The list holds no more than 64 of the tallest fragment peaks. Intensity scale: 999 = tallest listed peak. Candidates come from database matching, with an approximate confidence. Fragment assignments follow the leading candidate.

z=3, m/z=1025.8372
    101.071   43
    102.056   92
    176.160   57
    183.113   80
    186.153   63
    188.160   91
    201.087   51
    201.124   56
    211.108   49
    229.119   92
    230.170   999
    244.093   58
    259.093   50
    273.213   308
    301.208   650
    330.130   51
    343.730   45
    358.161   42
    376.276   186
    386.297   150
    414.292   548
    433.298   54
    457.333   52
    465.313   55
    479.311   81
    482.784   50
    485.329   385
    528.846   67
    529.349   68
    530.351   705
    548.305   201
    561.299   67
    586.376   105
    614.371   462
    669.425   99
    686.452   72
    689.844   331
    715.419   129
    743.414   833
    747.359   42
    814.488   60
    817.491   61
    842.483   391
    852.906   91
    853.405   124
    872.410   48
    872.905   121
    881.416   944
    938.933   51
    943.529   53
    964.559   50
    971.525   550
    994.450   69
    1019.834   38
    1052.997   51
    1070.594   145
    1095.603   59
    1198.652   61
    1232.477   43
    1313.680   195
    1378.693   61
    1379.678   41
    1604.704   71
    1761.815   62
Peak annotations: 101.071 [immonium Q] | 102.056 [immonium E] | 201.087 [int AE] | 201.124 [int EV-CO] | 211.108 [int EV-H2O] | 229.119 [int EV] | 230.170 [intact tag] | 244.093 [int QD] | 259.093 [int EE] | 273.213 [a1+] | 301.208 [b1+] | 330.130 [int AEE] | 343.730 [y4++] | 358.161 [int EEV] | 376.276 [y1+] | 386.297 [a2+] | 414.292 [b2+] | 433.298 [y2+] | 457.333 [a3+] | 482.784 [y6++] | 485.329 [b3+] | 530.351 [y3+] | 548.305 [y7++] | 586.376 [a4+] | 614.371 [b4+] | 669.425 [y4-NH3+] | 686.452 [y4+] | 689.844 [y10-H2O++] | 715.419 [a5+] | 743.414 [b5+] | 747.359 [y11-H2O++] | 814.488 [a6+] | 817.491 [y5+] | 842.483 [b6+] | 853.405 [y13++] | 872.905 [y14-H2O++] | 943.529 [a7+] | 964.559 [y6+] | 971.525 [b7+] | 994.450 [y16-H2O++] | 1019.834 [precursor-H2O+++] | 1070.594 [b8+] | 1095.603 [y7+] | 1198.652 [b9+] | 1313.680 [b10+] | 1378.693 [y10-H2O+] | 1379.678 [y10-NH3+]
Possible peptides: {"[TMT6plex]-ALAEEVEVQDGPN[Ammonia-loss]DDGEMFMRPGK[TMT6plex]": 0.60}
Observed mass: 3074.490 Da

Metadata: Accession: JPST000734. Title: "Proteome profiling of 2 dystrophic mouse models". Biological source: Mus musculus. The sample: strain: C57BL/6 background; material: tibialis anterior muscle; health: mixed: healthy and Duchenne muscular dystrophy models; multiplexed genotypes: wild type, mdx, mdx52 (3 mice each); fraction: IEF fraction 26. Proteins were cut into peptides with trypsin. These are HCD spectra acquired on Q Exactive.